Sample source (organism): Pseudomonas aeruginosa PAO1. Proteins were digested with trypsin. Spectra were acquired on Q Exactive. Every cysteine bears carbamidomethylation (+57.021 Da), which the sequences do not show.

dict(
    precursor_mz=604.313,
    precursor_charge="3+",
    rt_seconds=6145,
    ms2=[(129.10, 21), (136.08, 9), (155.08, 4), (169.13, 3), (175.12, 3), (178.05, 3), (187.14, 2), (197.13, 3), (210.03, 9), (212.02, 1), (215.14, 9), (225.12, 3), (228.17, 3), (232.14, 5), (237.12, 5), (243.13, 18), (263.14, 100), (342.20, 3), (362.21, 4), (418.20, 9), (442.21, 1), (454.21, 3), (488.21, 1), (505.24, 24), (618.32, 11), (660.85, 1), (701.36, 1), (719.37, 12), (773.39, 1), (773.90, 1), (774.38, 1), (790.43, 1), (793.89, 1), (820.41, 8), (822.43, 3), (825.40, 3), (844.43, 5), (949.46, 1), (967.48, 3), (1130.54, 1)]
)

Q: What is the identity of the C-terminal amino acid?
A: Residue: arginine (R).

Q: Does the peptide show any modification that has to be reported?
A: Nope.

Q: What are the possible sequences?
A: VKPGMPAYFTTLSGEGR (prob. 0.99)

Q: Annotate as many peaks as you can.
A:
- 175.12: y1
- 232.14: y2
- 418.20: y4
- 505.24: y5
- 618.32: y6
- 719.37: y7
- 820.41: y8
- 967.48: y9
- 1130.54: y10
- 228.17: b2
- 844.43: b8
- 488.21: y5-NH3
- 701.36: y7-H2O
- 454.21: PGMPA internal
- 136.08: imm(Y)

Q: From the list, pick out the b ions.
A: b2 and b8.

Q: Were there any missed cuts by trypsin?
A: Zero.